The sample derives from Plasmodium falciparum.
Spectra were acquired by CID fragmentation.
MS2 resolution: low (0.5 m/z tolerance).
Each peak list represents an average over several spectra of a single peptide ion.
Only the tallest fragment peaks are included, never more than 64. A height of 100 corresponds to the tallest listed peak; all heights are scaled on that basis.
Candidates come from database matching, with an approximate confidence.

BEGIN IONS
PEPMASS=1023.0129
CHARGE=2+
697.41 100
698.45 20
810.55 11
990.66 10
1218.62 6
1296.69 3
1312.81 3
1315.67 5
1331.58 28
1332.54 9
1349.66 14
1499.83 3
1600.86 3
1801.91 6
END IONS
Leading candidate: TDDITNSINNFIPENLPK (0.90)
Theoretical neutral mass: 2044.0113 Da
Matched intensity: 84%
Bonds covered: 5 of 17
What each peak is:
| m/z | ion |
|---|---|
| 697.41 | y6 |
| 698.45 | y6 M+1 |
| 810.55 | y7 |
| 1218.62 | b11-NH3 |
| 1331.58 | b12-NH3 |
| 1332.54 | b12-NH3 M+1 |
| 1499.83 | y13 |
| 1600.86 | y14 |
| 1801.91 | b16 |